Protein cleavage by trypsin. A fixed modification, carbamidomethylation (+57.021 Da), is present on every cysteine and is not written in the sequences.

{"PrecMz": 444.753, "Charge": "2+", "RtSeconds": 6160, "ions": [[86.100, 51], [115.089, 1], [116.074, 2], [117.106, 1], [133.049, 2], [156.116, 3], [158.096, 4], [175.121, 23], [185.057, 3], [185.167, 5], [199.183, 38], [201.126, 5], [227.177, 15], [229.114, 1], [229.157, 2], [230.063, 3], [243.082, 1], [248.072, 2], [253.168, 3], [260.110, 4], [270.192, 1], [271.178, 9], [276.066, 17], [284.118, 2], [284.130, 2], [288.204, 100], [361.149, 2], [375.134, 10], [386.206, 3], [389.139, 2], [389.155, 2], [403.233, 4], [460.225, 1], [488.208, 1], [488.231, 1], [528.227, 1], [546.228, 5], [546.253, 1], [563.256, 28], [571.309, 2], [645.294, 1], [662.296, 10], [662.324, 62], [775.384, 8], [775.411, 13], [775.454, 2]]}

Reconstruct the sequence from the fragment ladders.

Taking the precursor at m/z 444.753 with its charge of 2+, we get a neutral mass of 887.491 Da.

y-ion ladder, read starting at the C-terminus, from H2O plus a proton (19.018):
y1 175.121: +156.103 = R
y2 288.204: +113.083 = L/I
y3 403.233: +115.029 = D
y4 563.256: +160.023 = C(+57.02)
y5 662.324: +99.068 = V
y6 775.411: +113.087 = L/I
Difference between MH+ and the last y ion: 113.09 = L/I

Match: LLVCDIR, calculated mass 887.490 Da. The masses do not tell L from I, so that choice is not read from the ladders.

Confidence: firm
Assignments:
y2: 288.204
y5: 662.324
a2: 199.183
y4: 563.256
y1: 175.121
int CD: 276.066
b2: 227.177
y6: 775.411
int VCD: 375.134
y2-NH3: 271.178
y4-NH3: 546.228
y3: 403.233
int VC: 260.110
y3-NH3: 386.206
int CD-CO: 248.072
y5-NH3: 645.294
y2-H2O: 270.192